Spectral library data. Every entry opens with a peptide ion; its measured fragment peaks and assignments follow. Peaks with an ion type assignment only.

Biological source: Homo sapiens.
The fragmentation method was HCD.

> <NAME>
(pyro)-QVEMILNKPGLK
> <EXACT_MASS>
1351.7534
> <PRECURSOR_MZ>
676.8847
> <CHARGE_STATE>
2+
n|MZ|Int.|label
1|127.087|29|internal PG-28
2|129.102|17|y1-18
3|130.086|6|y1-17
4|147.113|12|y1
5|155.082|4|internal PG
6|183.113|22|a2
7|199.180|6|internal IL-28
8|211.108|22|b2
9|217.137|13|internal MI-28
10|227.175|3|internal IL
11|233.095|4|internal EM-28
12|243.145|7|internal NK
13|245.132|6|internal MI
14|260.197|5|y2
15|261.090|11|internal EM
16|268.166|9|internal PGL
17|312.155|7|a3
18|317.218|5|y3
19|340.150|100|b3
20|341.219|3|internal ILN
21|356.230|4|internal LNK
22|385.250|5|y7^2+
23|396.260|9|y4-18
24|414.270|88|y4
25|441.791|7|y8^2+
26|443.196|3|a4
27|471.190|32|b4
$$$$
Confidence: high

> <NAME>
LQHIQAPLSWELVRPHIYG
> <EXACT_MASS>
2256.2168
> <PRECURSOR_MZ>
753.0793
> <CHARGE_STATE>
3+
n|MZ|Int.|label
1|110.072|70|imm(H)
2|136.076|49|imm(Y)
3|159.092|72|imm(W)
4|183.149|13|internal PL-28
5|211.144|8|internal PL
6|223.155|38|internal HI-28
7|225.123|9|b2-17
8|235.119|21|internal PH
9|239.102|42|y2
10|242.150|22|b2
11|246.124|8|internal SW-28
12|249.159|14|internal IY-28
13|251.150|37|internal HI
14|274.118|8|internal SW
15|277.154|9|internal IY
16|298.176|9|internal PLS
17|361.198|26|b3-18
18|379.209|100|b3
19|394.724|15|b7^2+
20|450.245|20|internal HIQA
21|464.297|9|a4
22|492.293|27|b4
23|586.296|16|y5
24|620.351|21|b5
25|691.388|55|b6
26|742.398|25|y6
27|783.921|10|y13^2+
28|784.424|10|y13^2+ iso1
29|819.448|11|y14^2+
30|836.465|7|b14^2+
31|841.467|33|y7
32|901.528|11|b8
33|953.527|28|b16^2+
34|954.545|59|y8
35|970.543|13|b9-18
36|988.557|15|b9
37|1083.594|45|y9
38|1269.675|23|y10
39|1356.705|27|y11
40|1566.852|19|y13
$$$$
Confidence: high